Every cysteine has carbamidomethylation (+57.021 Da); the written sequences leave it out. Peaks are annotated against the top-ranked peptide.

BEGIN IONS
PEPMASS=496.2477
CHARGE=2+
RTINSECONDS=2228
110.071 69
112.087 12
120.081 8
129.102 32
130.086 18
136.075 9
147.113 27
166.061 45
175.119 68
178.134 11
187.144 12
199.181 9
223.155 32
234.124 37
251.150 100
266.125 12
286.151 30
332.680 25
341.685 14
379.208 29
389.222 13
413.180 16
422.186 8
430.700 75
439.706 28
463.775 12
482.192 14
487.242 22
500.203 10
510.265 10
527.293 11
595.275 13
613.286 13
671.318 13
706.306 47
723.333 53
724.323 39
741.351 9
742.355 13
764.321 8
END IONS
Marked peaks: {"175.119": "y1+ +R", "613.286": "y4+ +DWH", "741.351": "y5+ +Q", "251.150": "b2+ +HL", "379.208": "b3+ +Q", "595.275": "y4-H2O+", "723.333": "y5-H2O+", "724.323": "y5-NH3+", "223.155": "a2+", "487.242": "prec-H2O++", "110.071": "immonium H", "112.087": "immonium R-NH3"}
Interpretation: HLQDWHR (0.65); LHQDWHR (0.05)
The order of two neighbouring residues is in doubt.
Measured neutral mass: 990.481 Da

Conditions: Cleavage enzyme: trypsin. The mass spectrometer used was Orbitrap Exploris 480, with HCD as the fragmentation method.